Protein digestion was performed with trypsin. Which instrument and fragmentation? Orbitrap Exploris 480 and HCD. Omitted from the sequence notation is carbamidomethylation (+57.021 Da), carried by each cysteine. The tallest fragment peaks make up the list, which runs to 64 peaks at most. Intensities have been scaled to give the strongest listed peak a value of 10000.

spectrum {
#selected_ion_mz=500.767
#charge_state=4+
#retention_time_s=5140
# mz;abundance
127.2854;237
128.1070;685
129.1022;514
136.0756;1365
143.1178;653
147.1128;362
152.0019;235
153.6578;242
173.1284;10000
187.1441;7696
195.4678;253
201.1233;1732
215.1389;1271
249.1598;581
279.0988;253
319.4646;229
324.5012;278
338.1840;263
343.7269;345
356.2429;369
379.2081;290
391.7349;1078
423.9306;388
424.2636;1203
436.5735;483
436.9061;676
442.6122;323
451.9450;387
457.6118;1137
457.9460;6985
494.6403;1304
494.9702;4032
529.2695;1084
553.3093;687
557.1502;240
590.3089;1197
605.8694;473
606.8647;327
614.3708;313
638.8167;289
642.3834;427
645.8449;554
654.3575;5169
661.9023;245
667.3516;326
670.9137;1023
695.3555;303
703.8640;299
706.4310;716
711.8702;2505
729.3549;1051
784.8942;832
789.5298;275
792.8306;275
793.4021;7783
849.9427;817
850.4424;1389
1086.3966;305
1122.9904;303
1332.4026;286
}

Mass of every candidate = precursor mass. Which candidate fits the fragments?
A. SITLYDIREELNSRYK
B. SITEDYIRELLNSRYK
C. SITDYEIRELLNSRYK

A, SITLYDIREELNSRYK.

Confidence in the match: 0.99
Fragment ions: {"y1-H2O": 129.1022, "immonium Y": 136.0756, "y1": 147.1128, "a2": 173.1284, "internal-IT-CO": 187.1441, "b2": 201.1233, "internal-IT": 215.1389, "internal-YD": 279.0988, "y10(3+)": 436.5735, "y10(3+) iso1": 436.9061, "y12(3+)": 529.2695, "y4": 553.3093, "y10-NH3(2+)": 645.8449, "y10(2+)": 654.3575, "y5": 667.3516, "y11(2+)": 711.8702, "y12-NH3(2+)": 784.8942, "y12(2+)": 793.4021, "y13(2+)": 849.9427, "y13(2+) iso1": 850.4424}